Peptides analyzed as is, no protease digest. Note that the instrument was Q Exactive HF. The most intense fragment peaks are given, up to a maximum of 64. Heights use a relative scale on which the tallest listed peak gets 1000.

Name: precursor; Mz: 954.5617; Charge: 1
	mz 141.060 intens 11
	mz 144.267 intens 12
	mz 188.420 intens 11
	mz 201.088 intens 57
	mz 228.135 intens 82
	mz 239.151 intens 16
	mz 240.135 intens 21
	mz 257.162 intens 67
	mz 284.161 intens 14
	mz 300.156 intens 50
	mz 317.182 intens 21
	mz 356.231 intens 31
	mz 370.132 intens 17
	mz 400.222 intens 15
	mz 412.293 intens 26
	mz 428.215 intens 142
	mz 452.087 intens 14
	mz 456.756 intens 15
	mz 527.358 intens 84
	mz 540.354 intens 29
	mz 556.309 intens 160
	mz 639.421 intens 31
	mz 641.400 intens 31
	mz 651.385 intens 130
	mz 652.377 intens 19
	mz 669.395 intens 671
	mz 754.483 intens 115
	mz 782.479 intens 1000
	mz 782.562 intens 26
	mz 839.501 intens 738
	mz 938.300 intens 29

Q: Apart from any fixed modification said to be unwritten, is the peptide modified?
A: No, nothing to report.

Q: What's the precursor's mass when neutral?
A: 953.554 Da, from (m/z − 1.00728) × 1.

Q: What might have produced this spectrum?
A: AEVQKLLGP, 0.99

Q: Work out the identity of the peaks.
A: 527.358 y5 | 754.483 y7 | 201.088 b2 | 300.156 b3 | 428.215 b4 | 556.309 b5 | 669.395 b6 | 782.479 b7 | 839.501 b8 | 651.385 b6-H2O | 400.222 a4 | 641.400 a6 | 228.135 int VQ | 257.162 int QK | 356.231 int VQK | 412.293 int KLLG

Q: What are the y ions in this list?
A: y5 and y7.

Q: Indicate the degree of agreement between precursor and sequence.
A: Calculated m/z 954.5619 implies an error of -0.2 ppm.

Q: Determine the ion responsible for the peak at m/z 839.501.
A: That's b8 at m/z 839.501, in other words the first 8 residues (AEVQKLLG), charge 1+.

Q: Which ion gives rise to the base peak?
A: The ion b7 accounts for m/z 782.479: the first 7 residues (AEVQKLL), charge 1+.